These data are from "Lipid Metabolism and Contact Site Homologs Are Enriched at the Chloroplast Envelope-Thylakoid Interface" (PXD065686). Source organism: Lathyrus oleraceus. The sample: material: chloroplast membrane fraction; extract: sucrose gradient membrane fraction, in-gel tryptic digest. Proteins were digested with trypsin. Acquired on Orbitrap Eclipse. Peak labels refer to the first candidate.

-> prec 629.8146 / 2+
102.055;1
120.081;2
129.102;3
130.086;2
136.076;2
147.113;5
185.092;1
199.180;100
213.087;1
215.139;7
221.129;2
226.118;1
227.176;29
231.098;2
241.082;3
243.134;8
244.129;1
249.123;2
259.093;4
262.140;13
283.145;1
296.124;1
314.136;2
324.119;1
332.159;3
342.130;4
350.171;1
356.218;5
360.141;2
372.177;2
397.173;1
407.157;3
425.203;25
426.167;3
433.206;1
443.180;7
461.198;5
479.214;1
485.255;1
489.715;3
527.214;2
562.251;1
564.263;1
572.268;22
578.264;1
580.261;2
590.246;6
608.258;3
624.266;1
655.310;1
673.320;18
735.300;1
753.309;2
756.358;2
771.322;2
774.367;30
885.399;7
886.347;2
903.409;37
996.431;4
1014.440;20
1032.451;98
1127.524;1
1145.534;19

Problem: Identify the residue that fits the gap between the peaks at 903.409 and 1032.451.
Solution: The residue matching the gap of 129.042 is glutamate (E), residue mass 129.043.

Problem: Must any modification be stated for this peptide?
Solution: No.

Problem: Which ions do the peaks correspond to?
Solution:
| m/z | ion |
|---|---|
| 147.113 | y1 |
| 262.140 | y2 |
| 425.203 | y3 |
| 572.268 | y4 |
| 673.320 | y5 |
| 774.367 | y6 |
| 903.409 | y7 |
| 1032.451 | y8 |
| 1145.534 | y9 |
| 227.176 | b2 |
| 356.218 | b3 |
| 129.102 | y1-H2O |
| 130.086 | y1-NH3 |
| 244.129 | y2-H2O |
| 655.310 | y5-H2O |
| 756.358 | y6-H2O |
| 885.399 | y7-H2O |
| 1014.440 | y8-H2O |
| 1127.524 | y9-H2O |
| 564.263 | y9-H2O++ |
| 199.180 | a2 |
| 213.087 | internal-ET-H2O |
| 215.139 | internal-LE-CO |
| 221.129 | internal-TF-CO |
| 231.098 | internal-ET |
| 241.082 | internal-EE-H2O |
| 243.134 | internal-LE |
| 249.123 | internal-TF |
| 259.093 | internal-EE |
| 332.159 | internal-TTF-H2O |
| 342.130 | internal-EET-H2O |
| 350.171 | internal-TTF |
| 360.141 | internal-EET |
| 372.177 | internal-LEE |
| 426.167 | internal-FYD |
| 479.214 | internal-ETTF |
| 527.214 | internal-TFYD |
| 102.055 | immonium E |
| 120.081 | immonium F |
| 136.076 | immonium Y |

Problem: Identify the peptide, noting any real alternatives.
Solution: LLEETTFYDK (confident)

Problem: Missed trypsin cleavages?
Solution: It has none.